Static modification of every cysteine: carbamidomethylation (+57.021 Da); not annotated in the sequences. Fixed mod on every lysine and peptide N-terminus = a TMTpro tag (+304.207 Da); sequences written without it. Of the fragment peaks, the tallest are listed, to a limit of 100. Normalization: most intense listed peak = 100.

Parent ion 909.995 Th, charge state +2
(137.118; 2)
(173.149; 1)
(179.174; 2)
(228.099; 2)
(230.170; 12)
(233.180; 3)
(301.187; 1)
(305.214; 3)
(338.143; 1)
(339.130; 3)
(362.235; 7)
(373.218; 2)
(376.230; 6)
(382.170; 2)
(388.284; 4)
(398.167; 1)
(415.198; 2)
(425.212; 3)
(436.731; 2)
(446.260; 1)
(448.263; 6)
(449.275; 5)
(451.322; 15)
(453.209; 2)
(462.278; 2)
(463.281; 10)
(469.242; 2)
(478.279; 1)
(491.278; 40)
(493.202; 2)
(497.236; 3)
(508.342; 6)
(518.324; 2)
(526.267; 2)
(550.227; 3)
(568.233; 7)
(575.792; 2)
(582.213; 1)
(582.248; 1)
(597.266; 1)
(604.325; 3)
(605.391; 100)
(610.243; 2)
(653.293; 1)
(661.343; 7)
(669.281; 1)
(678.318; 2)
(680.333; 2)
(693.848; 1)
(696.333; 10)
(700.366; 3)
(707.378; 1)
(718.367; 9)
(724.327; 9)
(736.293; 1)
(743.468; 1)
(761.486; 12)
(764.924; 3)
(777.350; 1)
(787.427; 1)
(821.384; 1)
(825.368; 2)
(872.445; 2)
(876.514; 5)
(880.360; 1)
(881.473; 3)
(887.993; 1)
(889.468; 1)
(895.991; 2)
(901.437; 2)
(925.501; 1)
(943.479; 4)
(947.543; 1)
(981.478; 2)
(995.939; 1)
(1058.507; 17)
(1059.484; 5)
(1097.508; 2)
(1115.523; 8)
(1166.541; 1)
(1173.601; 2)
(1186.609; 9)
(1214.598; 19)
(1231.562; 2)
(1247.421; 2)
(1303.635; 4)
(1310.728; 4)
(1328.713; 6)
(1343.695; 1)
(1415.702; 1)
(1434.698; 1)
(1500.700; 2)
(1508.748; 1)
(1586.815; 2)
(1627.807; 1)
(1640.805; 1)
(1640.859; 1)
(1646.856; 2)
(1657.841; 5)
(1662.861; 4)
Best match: GEP(+15.99)GGPGADGVPGK, very likely, 90%
Theoretical neutral mass: 1817.9769 Da
Intensity explained: 62%
Protein: Collagen alpha-1(III) chain (COL3A1, P02461)
Residues: 744-757
Organism: Homo sapiens
Ions assigned: int(P(+15.99)GG) at 228.099, cleaved tag at 305.214, b1 at 362.235, int(P(+15.99)GGPG) at 382.170, int(PGADG) at 398.167, y1 at 451.322, int(P(+15.99)GGPGA) at 453.209, a2 at 463.281, b2 at 491.278, int(PGADGV) at 497.236, y2 at 508.342, b3 at 604.325, y3 at 605.391, b4 at 661.343, b5-18 at 700.366, b5 at 718.367, y5 at 761.486, b7 at 872.445, y6 at 876.514, b8 at 943.479, y7 at 947.543, b9 at 1058.507, b10-18 at 1097.508, b10 at 1115.523, a11 at 1186.609, b11 at 1214.598, y12 at 1328.713

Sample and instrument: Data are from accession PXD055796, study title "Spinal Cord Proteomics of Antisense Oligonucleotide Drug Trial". Taxon: Homo sapiens. Recorded for this sample: run type: fraction series; material: spinal cord tissue; extract: high-pH reversed-phase peptide fraction; fraction: 60. enzyme=trypsin. MS2 spectra: HCD, acquired on Orbitrap Astral.